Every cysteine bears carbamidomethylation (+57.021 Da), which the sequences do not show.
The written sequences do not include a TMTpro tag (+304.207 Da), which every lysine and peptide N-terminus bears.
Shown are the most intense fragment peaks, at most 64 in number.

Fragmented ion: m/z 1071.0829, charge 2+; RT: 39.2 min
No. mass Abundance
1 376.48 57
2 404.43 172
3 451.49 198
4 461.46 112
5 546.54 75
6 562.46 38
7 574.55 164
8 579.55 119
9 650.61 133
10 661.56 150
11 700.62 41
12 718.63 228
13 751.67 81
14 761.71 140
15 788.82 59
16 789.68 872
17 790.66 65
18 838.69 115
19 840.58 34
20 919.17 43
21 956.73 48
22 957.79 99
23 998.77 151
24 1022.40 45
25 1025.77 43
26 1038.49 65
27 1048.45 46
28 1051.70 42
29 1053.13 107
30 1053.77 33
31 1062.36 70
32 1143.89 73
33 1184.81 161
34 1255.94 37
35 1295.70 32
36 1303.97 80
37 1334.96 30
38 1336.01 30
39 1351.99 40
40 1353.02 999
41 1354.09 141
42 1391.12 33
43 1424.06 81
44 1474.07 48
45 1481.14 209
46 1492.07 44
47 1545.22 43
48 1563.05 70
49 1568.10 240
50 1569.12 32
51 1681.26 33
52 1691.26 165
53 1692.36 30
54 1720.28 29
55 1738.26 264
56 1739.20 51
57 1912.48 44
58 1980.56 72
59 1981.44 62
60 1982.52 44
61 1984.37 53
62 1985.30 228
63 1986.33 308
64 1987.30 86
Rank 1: VGLSGAPADACSTAQK
Conf.: 0.99
Formula: C78[13C]14H155N21[15N]4O30S
Theoretical neutral mass: 2140.1443 Da
Backbone bonds with an ion: 14 of 15
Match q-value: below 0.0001
Source protein: N-acylneuraminate cytidylyltransferase (CMAS, Q8NFW8)
Position in protein: 384-399
Organism: Homo sapiens
Order not shown by the fragments: D9-A10
Annotation:
m/z 376.48: a1+
m/z 404.43: b1+
m/z 451.49: y1+
m/z 461.46: b2+
m/z 546.54: a3+
m/z 562.46: y2-NH3+
m/z 574.55: b3+
m/z 579.55: y2+
m/z 650.61: y3+
m/z 661.56: b4+
m/z 700.62: b5-H2O+
m/z 718.63: b5+
m/z 751.67: y4+
m/z 761.71: a6+
m/z 789.68: b6+
m/z 790.66: b6+ isotope
m/z 838.69: y5+
m/z 957.79: b8+
m/z 998.77: y6+
m/z 1051.70: y7-H2O+
m/z 1062.36: precursor-H2O++
m/z 1143.89: b10+
m/z 1184.81: y8+
m/z 1255.94: y9+
m/z 1303.97: b11+
m/z 1334.96: y10-H2O+
m/z 1336.01: y10-H2O+ isotope
m/z 1353.02: y10+
m/z 1354.09: y10+ isotope
m/z 1424.06: y11+
m/z 1474.07: b13-H2O+
m/z 1492.07: b13+
m/z 1563.05: b14+
m/z 1568.10: y13+
m/z 1569.12: y13+ isotope
m/z 1738.26: y15+
m/z 1739.20: y15+ isotope

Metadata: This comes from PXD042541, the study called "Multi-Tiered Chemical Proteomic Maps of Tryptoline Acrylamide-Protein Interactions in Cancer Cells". Taxon: Homo sapiens. Sample conditions: strain: Ramos; material: cells. Protease used: trypsin. The spectra were recorded with CID fragmentation. The fragment scans are low resolution (about ±0.5 m/z).